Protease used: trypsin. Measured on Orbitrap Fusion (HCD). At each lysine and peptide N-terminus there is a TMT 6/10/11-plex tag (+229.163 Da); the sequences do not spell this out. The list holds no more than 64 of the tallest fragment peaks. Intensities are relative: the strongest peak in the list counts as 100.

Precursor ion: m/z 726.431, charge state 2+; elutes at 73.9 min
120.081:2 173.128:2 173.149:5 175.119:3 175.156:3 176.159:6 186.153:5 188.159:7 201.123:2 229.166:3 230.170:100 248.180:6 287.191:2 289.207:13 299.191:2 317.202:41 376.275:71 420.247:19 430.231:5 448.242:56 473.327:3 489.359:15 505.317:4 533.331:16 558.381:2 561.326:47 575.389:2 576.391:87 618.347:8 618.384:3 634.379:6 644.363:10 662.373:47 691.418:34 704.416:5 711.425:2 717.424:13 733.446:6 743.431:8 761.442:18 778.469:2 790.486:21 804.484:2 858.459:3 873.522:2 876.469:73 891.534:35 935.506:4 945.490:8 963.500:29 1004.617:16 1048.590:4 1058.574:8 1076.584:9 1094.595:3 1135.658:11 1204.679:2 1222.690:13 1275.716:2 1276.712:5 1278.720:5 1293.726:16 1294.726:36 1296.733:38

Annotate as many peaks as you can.
int. TV-CO 173.128, int. TV 201.123, cleaved tag 230.170, a1 289.207, b1 317.202, y1 376.275, a2 420.247, b2-H2O 430.231, b2 448.242, y2 489.359, a3 533.331, y3-H2O 558.381, b3 561.326, y3 576.391, a4 634.379, b4-H2O 644.363, b4 662.373, y4 691.418, parent-H2O^2+ 717.424, a5 733.446, b5-H2O 743.431, b5 761.442, y5 790.486, b6-H2O 858.459, y6-H2O 873.522, b6 876.469, y6 891.534, a7 935.506, b7-H2O 945.490, b7 963.500, y7 1004.617, a8 1048.590, b8-H2O 1058.574, b8 1076.584, y8 1135.658

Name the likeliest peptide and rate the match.
SMLTVDSIK, probability 99%

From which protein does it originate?
Glucose-6-phosphate 1-dehydrogenase (G6pd, P12646), residues 77 to 85.

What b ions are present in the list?
b1, b2, b3, b4, b5, b6, b7 and b8.

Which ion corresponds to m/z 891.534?
At m/z 891.534 the ion is y6, which denotes the last 6 residues (TVDSIK), charge 1+.

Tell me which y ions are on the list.
y1, y2, y3, y4, y5, y6, y7 and y8.